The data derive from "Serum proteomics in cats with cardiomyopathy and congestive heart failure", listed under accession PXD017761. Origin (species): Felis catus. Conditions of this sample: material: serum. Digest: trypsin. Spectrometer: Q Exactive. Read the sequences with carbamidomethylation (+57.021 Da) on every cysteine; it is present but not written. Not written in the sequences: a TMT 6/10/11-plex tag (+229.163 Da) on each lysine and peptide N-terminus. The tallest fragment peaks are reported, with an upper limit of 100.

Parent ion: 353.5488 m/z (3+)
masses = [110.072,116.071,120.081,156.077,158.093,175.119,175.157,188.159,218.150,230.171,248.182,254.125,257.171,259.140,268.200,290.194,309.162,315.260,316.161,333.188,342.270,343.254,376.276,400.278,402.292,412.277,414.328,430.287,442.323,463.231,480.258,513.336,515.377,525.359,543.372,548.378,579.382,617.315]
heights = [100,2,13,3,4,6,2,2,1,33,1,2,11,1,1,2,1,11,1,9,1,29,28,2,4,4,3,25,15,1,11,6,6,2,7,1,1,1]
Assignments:
175.12 → y1+ +R
333.19 → y3+ +GT
480.26 → y4+ +F
617.32 → y5+ +H
309.16 → y5++
343.25 → b1+ +I
442.32 → b2+ +V
579.38 → b3+ +H
290.19 → b3++
158.09 → y1-NH3+
259.14 → y2-NH3+
316.16 → y3-NH3+
463.23 → y4-NH3+
315.26 → a1+
414.33 → a2+
110.07 → imm(H)
120.08 → imm(F)
230.17 → cleaved tag
Suggested sequence: IVHFGTR (confidence 99%)
Mods: only the fixed ones
Formula: C46[13C]4H80N13[15N]O11
Monoisotopic mass: 1057.6236 Da
Error: +1.0 ppm
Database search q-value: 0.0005
Organism: Felis catus
Observed mass: 1057.625 Da